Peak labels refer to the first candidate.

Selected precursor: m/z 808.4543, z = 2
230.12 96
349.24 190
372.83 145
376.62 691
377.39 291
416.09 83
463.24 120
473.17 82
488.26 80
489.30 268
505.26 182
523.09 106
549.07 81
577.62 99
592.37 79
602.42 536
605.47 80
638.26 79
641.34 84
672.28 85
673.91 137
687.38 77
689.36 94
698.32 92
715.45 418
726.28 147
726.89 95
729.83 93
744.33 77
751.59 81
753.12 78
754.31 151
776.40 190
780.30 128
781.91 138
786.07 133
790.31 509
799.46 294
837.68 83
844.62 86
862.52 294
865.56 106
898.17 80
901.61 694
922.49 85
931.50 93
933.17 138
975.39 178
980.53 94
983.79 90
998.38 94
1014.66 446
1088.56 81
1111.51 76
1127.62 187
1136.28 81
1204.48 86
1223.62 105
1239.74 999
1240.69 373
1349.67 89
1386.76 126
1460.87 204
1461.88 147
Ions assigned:
ion	m/z
y2+	505.26
y5+	862.52
y6+	975.39
y7+	1088.56
b6+	641.34
b7+	754.31
b9+	998.38
b10+	1111.51
y4-H2O+	715.45
b8-H2O+	865.56
b9-H2O+	980.53
precursor-H2O++	799.46
Call: LDDLALLEDLEK[+229.1629]
Estimated probability: 99%
Modifications: a TMT 6/10/11-plex tag on K12
Theoretical neutral mass: 1614.8919 Da
Mass error: +1.3 ppm
Organism: Homo sapiens
Precursor neutral mass: 1614.894 Da

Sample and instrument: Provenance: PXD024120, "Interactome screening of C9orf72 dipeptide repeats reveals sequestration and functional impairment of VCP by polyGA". Sample origin: Homo sapiens. Sample conditions: strain: HEK293T; material: cells; extract: streptavidin pull-down of biotinylated proteins; mixed conditions: BioID2 alone, BioID2-polyGP, -polyGA, -polyPA, -polyGR, -polyPR, pools. The digest was prepared with trypsin. Spectra were acquired by CID fragmentation; the instrument was Orbitrap Fusion Lumos. Expect fragment mass errors of up to 0.5 m/z.